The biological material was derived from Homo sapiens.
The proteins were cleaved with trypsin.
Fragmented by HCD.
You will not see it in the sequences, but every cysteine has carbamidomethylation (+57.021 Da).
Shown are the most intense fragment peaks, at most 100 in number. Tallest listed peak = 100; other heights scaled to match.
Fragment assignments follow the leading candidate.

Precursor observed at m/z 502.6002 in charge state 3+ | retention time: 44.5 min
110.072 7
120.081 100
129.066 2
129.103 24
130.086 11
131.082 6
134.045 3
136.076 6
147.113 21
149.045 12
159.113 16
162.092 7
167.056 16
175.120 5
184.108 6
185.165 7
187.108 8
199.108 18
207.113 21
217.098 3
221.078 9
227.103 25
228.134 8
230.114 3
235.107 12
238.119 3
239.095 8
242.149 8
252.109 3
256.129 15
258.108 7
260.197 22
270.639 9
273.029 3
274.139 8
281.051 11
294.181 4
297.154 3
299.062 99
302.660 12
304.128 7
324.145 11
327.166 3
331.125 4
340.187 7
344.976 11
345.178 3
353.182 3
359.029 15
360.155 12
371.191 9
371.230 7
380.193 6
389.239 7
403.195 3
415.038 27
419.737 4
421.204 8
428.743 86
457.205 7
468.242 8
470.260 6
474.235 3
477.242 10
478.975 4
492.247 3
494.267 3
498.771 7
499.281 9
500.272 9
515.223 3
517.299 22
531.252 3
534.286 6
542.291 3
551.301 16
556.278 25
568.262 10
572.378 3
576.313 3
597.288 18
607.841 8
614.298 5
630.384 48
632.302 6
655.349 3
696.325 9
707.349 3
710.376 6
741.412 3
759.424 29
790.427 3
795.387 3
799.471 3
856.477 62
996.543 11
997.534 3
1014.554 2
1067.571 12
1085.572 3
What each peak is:
y1: 147.113
y2: 260.197
y3: 389.239
y4: 517.299
y5: 630.384
y6: 759.424
y7: 856.477
y7(2+): 428.743
y9: 1014.554
y10: 1085.572
b2: 235.107
b4: 421.204
b5: 492.247
y1-H2O: 129.103
y1-NH3: 130.086
y3-H2O: 371.230
y4-H2O: 499.281
y4-NH3: 500.272
y6-H2O: 741.412
y7-H2O(2+): 419.737
y8-H2O(2+): 470.260
y9-H2O: 996.543
y9-NH3: 997.534
y9-H2O(2+): 498.771
y10-H2O: 1067.571
y10-H2O(2+): 534.286
b2-H2O: 217.098
b3-H2O: 304.128
b4-H2O: 403.195
b5-H2O: 474.235
b6-H2O: 531.252
b7-H2O: 632.302
a2: 207.113
AG internal: 129.066
SV-CO internal: 159.113
SV internal: 187.108
TP internal: 199.108
PE internal: 227.103
VAG internal: 228.134
AGT internal: 230.114
GTP-H2O internal: 238.119
IQ internal: 242.149
GTP internal: 256.129
QE internal: 258.108
SSV internal: 274.139
AGTP internal: 327.166
PEI internal: 340.187
SSVA internal: 345.178
EIQ-H2O internal: 353.182
EIQ internal: 371.191
PEIQ internal: 468.242
PEIQE internal: 597.288
PEIQEL internal: 710.376
imm(F): 120.081
Peptide candidates:
1. FSSVAGTPEIQELK | 99%
Modifications: none | Calculated monoisotopic mass: 1504.7773 Da | Error: +1.0 ppm | Backbone bonds with an ion: 10 of 13 | Protein match: Inhibitor of nuclear factor kappa-B kinase subunit epsilon (IKBKE, Q14164) | Protein positions: 477-490 | Species: Homo sapiens | Measured neutral mass: 1504.779 Da